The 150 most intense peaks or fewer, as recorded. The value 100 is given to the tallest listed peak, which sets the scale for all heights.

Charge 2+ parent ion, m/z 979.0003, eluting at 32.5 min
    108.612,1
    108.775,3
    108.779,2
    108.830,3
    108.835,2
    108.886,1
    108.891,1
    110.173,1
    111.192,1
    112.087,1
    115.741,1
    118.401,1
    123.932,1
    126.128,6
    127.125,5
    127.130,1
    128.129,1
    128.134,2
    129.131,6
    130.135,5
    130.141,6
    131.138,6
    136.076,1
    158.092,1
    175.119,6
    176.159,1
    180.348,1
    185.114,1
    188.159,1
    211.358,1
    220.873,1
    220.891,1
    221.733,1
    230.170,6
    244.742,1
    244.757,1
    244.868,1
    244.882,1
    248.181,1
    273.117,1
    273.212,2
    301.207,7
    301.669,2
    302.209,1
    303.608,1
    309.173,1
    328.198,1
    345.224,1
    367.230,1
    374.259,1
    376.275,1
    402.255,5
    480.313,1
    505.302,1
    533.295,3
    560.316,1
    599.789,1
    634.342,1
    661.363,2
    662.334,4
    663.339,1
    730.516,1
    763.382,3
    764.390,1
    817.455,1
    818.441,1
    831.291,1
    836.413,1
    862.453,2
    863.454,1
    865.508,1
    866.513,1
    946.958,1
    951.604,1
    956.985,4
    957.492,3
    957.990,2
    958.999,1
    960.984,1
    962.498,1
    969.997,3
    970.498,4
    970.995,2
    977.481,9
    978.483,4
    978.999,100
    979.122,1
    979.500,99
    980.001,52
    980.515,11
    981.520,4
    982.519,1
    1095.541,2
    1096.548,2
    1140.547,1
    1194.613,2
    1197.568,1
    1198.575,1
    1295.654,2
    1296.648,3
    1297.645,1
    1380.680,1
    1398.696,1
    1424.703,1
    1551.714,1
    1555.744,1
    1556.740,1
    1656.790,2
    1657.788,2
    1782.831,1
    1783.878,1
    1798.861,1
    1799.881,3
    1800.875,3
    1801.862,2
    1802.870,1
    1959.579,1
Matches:
#1 [TMT6plex]-ATMETVDYGVTSQGIR [very strong, 99%]
PTMs: a TMT 6/10/11-plex tag on the N-terminus
Mass error: +1.8 ppm
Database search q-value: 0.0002
Order taken from the database: D7-Y8, S12-Q13, G14-I15
Peak labels: 175.119 = y1, 345.224 = y3, 560.316 = y5, 661.363 = y6, 817.455 = y8, 1095.541 = y10, 1194.613 = y11, 1295.654 = y12, 1424.703 = y13, 1555.744 = y14, 1656.790 = y15, 301.207 = b1, 402.255 = b2, 533.295 = b3, 662.334 = b4, 763.382 = b5, 862.453 = b6, 1140.547 = b8, 1197.568 = b9, 158.092 = y1-NH3, 328.198 = y3-NH3, 962.498 = y9-H2O, 273.212 = a1, 374.259 = a2, 505.302 = a3, 634.342 = a4, 969.997 = precursor-H2O++, 978.999 = precursor++, 273.117 = internal SQG, 112.087 = immonium R-NH3, 136.076 = immonium Y, 230.170 = tag ion, 126.128 = reporter ion, 127.125 = reporter ion, 127.130 = reporter ion, 128.129 = reporter ion, 128.134 = reporter ion, 129.131 = reporter ion, 130.135 = reporter ion, 130.141 = reporter ion, 131.138 = reporter ion, 302.209 = b1 isotope, 663.339 = b4 isotope, 764.390 = b5 isotope, 863.454 = b6 isotope, 970.498 = precursor-H2O++ isotope, 970.995 = precursor-H2O++ 2nd isotope, 979.500 = precursor++ isotope, 980.001 = precursor++ 2nd isotope, 1096.548 = y10 isotope, 1198.575 = b9 isotope, 1296.648 = y12 isotope, 1297.645 = y12 2nd isotope, 1556.740 = y14 isotope, 1657.788 = y15 isotope

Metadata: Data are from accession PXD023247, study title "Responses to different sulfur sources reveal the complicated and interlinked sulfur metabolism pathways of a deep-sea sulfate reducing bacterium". The sample derives from Oceanidesulfovibrio marinus. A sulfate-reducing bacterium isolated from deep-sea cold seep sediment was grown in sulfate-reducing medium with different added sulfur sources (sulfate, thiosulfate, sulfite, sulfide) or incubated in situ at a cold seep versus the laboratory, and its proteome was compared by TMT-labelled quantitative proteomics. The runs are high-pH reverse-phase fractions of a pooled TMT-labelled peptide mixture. Sample conditions: run type: fraction series; strain: CS1; material: cells. Digestion protease: trypsin. Recorded with HCD fragmentation (instrument: Q Exactive Plus).